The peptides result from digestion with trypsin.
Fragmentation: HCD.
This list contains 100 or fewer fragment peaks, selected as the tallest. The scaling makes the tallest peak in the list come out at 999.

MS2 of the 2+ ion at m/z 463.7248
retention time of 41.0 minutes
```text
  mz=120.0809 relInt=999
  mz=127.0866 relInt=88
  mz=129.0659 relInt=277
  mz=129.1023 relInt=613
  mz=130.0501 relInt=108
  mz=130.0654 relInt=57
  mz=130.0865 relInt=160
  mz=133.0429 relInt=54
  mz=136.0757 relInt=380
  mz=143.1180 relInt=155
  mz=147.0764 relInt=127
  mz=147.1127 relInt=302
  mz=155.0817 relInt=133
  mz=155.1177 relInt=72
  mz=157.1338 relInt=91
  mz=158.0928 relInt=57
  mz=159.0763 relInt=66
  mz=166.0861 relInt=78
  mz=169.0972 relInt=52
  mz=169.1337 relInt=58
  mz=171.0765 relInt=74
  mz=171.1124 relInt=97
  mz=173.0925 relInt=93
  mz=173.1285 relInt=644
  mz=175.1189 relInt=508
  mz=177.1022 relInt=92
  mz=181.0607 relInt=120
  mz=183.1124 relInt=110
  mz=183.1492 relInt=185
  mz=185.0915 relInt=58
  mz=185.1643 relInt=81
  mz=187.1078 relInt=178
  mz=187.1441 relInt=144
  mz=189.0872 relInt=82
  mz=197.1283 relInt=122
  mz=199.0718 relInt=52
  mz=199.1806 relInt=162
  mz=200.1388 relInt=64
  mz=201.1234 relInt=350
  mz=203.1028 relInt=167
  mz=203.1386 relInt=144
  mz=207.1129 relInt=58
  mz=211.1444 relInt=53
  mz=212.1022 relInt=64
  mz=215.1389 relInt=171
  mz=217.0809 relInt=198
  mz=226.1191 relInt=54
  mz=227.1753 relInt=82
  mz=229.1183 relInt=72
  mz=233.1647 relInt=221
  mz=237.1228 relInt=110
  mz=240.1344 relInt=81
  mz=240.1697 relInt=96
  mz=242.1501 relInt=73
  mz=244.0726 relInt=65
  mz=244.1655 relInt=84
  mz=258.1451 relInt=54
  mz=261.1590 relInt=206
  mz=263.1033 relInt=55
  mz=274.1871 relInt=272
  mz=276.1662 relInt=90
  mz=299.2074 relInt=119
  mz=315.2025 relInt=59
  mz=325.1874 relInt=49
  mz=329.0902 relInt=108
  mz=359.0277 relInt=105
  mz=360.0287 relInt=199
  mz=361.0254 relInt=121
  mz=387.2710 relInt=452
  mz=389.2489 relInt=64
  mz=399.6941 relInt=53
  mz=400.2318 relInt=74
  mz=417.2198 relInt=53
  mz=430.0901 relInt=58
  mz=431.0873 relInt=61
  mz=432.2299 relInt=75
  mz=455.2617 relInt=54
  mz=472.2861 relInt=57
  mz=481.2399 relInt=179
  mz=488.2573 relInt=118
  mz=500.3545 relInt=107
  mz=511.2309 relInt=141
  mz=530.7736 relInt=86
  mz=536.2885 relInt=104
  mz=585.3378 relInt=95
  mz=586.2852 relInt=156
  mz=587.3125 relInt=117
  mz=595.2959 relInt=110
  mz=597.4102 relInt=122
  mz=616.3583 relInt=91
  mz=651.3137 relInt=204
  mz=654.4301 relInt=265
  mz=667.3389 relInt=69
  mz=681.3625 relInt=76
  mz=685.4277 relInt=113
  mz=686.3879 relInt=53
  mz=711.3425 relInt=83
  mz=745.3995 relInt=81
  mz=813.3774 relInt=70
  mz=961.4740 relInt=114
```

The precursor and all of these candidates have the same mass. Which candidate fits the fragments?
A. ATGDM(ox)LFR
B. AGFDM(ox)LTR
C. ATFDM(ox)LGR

B

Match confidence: 99%
Assignments: 120.0809 (Imm-F) | 129.0659 (b2+) | 158.0928 (y1-NH3+) | 175.1189 (y1+) | 276.1662 (y2+) | 389.2489 (y3+) | 399.6941 (y6++) | 472.2861 (y4-CH4SO+) | 536.2885 (y4+) | 587.3125 (y5-CH4SO+) | 651.3137 (y5+)